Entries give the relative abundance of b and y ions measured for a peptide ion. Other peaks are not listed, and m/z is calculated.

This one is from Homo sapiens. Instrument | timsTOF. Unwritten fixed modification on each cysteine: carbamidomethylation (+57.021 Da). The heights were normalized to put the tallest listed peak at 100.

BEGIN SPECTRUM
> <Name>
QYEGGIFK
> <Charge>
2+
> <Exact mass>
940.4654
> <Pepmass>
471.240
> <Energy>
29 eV
  294.181	57 y2
  464.287	53 y4
  478.193	100 b4
  521.308	65 y5
  650.351	76 y6
  795.367	61 b7
  813.414	43 y7
END SPECTRUM

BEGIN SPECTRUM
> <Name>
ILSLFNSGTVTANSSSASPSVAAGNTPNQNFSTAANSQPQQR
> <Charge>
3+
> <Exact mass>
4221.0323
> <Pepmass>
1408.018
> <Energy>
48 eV
  528.289	34 y4
  857.422	70 y7
  894.425	100 y16++
  933.504	70 b9
  1001.970	83 y18++
  1030.481	57 y19++
  1065.999	58 y20++
  1100.544	80 y10
  1243.094	66 y24++
END SPECTRUM

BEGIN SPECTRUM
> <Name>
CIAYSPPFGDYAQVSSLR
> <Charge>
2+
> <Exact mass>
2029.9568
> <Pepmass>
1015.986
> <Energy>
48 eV
  274.122	64 b2
  345.159	80 b3
  462.267	77 y4
  508.222	57 b4
  561.336	69 y5
  595.254	93 b5
  760.431	81 y7
  1095.543	64 y10
  1108.477	57 b10
  1339.664	85 y12
  1436.717	100 y13
END SPECTRUM

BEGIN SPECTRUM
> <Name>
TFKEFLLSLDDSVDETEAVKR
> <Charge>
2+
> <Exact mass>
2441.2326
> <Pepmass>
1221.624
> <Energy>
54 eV
  506.261	28 b4
  766.413	54 b6
  832.452	59 y7
  879.497	60 b7
  966.529	100 b8
  1309.667	30 b11
END SPECTRUM

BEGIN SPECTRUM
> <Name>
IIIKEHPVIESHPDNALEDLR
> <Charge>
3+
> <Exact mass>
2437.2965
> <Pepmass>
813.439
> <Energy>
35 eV
  288.203	100 y2
  590.291	13 y10++
  597.397	18 b5
  633.807	65 y11++
  698.901	65 b12++
  734.456	60 b6
  852.931	46 y15++
  921.461	47 y16++
  930.577	35 b8
  945.464	55 y8
  985.982	38 y17++
  1018.544	57 b18++
  1042.516	75 y9
  1050.029	77 y18++
  1076.058	70 b19++
  1106.572	22 y19++
  1132.600	30 b20++
  1266.607	20 y11
END SPECTRUM

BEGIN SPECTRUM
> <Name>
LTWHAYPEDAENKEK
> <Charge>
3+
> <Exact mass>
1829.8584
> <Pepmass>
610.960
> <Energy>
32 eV
  276.155	26 y2
  305.161	16 b5++
  324.172	8 y5++
  359.690	21 y6++
  386.692	25 b6++
  404.250	28 y3
  417.204	12 y7++
  435.219	15 b7++
  499.740	32 b8++
  518.293	52 y4
  530.251	100 y9++
  538.277	15 b4
  557.254	15 b9++
  609.314	84 b5
  611.783	17 y10++
  647.302	17 y11++
  647.336	44 y5
  657.293	20 b11++
  715.831	33 y12++
  718.373	59 y6
  772.378	12 b6
  808.871	23 y13++
  833.400	94 y7
  842.884	20 b14++
  859.394	36 y14++
  962.443	28 y8
  998.473	6 b8
  1059.495	21 y9
  1113.500	14 b9
  1184.537	10 b10
  1222.559	8 y10
  1293.596	9 y11
END SPECTRUM

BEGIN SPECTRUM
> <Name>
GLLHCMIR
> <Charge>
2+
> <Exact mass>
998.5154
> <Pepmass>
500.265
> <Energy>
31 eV
  419.243	8 y3
  421.256	18 b4
  579.274	100 y4
  581.286	8 b5
  712.327	18 b6
  716.333	64 y5
  825.411	12 b7
  829.417	27 y6
END SPECTRUM

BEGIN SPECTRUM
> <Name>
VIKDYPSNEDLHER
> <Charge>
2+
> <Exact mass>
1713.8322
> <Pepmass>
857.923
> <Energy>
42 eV
  456.282	100 b4
  619.345	51 b5
  798.374	95 y6
  803.430	75 b7
  1096.502	8 y9
  1374.592	42 y11
END SPECTRUM

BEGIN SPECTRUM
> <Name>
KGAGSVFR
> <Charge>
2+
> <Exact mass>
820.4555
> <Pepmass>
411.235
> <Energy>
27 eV
  322.187	21 y2
  401.214	17 b5
  421.256	23 y3
  500.283	16 b6
  508.288	20 y4
  565.309	34 y5
  636.346	79 y6
  647.351	11 b7
  693.368	100 y7
END SPECTRUM

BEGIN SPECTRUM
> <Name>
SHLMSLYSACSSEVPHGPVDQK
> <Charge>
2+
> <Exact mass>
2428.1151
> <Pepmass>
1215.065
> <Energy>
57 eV
  469.223	100 b4
  556.255	38 b5
  586.320	95 y5
  643.341	86 y6
  669.339	55 b6
  832.402	44 b7
  877.453	93 y8
  919.434	75 b8
  990.471	48 b9
  1105.564	25 y10
  1439.658	29 y13
  1552.677	54 b14
  1597.728	74 y15
END SPECTRUM

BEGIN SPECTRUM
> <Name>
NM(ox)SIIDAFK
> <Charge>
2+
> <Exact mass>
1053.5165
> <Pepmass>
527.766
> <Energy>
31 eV
  262.086	100 b2
  365.218	98 y3
  480.245	45 y4
  593.329	70 y5
  690.313	79 b6
  706.413	97 y6
  793.445	41 y7
END SPECTRUM

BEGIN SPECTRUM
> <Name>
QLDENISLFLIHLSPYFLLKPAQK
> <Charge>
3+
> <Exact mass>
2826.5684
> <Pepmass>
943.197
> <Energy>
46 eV
  443.261	100 y4
  486.219	24 b4
  571.356	63 y5
  684.440	28 y6
  771.446	88 y13++
  942.499	96 b16++
  1014.606	45 y17++
  1058.122	73 y18++
  1204.709	24 y10
END SPECTRUM